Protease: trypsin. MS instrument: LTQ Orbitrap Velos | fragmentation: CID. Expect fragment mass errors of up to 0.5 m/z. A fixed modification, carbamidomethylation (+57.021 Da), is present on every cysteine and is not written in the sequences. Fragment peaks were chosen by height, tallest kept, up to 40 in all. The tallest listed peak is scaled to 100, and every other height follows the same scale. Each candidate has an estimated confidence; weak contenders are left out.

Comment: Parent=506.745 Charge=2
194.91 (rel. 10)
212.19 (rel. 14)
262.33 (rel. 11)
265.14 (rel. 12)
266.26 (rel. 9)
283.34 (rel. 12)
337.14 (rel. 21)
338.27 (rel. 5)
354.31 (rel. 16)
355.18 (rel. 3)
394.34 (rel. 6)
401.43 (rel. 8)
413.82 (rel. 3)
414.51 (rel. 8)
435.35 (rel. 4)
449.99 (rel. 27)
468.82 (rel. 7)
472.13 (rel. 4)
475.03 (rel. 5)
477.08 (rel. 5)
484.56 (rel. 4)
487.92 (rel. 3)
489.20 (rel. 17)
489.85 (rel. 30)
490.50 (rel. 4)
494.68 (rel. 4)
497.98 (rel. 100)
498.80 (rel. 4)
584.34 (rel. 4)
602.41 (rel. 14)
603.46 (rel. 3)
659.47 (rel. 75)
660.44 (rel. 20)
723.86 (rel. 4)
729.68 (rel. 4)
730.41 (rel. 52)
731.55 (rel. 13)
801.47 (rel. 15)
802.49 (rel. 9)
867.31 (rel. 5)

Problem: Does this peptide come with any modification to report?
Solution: No modification to report.

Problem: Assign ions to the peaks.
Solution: 262.33 is y2 +DK, 602.41 is y5 +PGW, 659.47 is y6 +G, 730.41 is y7 +A, 801.47 is y8 +A, 401.43 is y8^2+, 449.99 is y9^2+ +P, 212.19 is b2 +NP, 283.34 is b3 +A, 354.31 is b4 +A, 584.34 is y5-H2O, 265.14 is b3-H2O, 337.14 is b4-NH3, 394.34 is b5-NH3, 490.50 is b6-H2O, 497.98 is parent-H2O^2+, 355.18 is b4 isotope, 603.46 is y5 isotope, 660.44 is y6 isotope, 731.55 is y7 isotope, 802.49 is y8 isotope

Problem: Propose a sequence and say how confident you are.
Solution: NPAAGPGWDK
Reliability: high